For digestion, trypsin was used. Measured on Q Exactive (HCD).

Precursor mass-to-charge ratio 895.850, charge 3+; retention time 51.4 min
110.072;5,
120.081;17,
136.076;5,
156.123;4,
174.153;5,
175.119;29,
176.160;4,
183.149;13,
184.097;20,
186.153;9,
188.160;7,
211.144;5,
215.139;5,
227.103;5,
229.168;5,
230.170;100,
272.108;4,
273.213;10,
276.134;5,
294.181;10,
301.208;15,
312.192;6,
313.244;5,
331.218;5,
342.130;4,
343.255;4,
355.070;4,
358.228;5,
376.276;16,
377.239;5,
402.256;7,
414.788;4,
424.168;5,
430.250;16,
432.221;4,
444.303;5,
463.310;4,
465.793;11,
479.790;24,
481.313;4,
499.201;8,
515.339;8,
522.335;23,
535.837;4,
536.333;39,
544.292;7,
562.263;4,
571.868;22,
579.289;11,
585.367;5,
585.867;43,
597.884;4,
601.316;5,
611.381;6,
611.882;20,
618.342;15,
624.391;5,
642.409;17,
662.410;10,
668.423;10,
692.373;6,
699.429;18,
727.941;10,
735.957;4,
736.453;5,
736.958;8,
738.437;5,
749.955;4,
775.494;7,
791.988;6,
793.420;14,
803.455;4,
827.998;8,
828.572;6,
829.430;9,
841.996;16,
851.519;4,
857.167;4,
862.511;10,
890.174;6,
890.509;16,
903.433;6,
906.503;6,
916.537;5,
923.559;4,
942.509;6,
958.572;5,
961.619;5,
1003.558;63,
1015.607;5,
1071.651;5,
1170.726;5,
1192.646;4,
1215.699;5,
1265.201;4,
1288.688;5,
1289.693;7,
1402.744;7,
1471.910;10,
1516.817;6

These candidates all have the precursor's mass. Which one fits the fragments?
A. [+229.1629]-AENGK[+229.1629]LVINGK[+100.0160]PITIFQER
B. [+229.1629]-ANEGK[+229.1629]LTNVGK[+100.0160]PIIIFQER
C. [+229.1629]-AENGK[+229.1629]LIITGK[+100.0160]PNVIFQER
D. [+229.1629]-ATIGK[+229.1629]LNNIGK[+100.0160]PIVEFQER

A: [+229.1629]-AENGK[+229.1629]LVINGK[+100.0160]PITIFQER. b and y ions matched to peaks: 23 for A, 12 for B, 12 for C and 6 for D.

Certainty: highly likely
What each peak is: 175.119 [y1] | 432.221 [y3] | 579.289 [y4] | 692.373 [y5] | 793.420 [y6] | 906.503 [y7] | 1003.558 [y8] | 1288.688 [y10] | 1402.744 [y11] | 301.208 [b1] | 430.250 [b2] | 544.292 [b3] | 601.316 [b4] | 958.572 [b5] | 479.790 [b5 2+] | 1071.651 [b6] | 536.333 [b6 2+] | 1170.726 [b7] | 585.867 [b7 2+] | 642.409 [b8 2+] | 699.429 [b9 2+] | 727.941 [b10 2+] | 841.996 [b11 2+] | 562.263 [y4-NH3] | 273.213 [a1] | 402.256 [a2] | 890.174 [precursor-NH3 3+] | 183.149 [internal PI-CO] | 211.144 [internal PI] | 215.139 [internal IT] | 276.134 [internal FQ] | 294.181 [internal PIT-H2O] | 312.192 [internal PIT] | 120.081 [imm F] | 230.170 [intact tag] | 890.509 [precursor-NH3 3+ isotope] | 1289.693 [y10 isotope]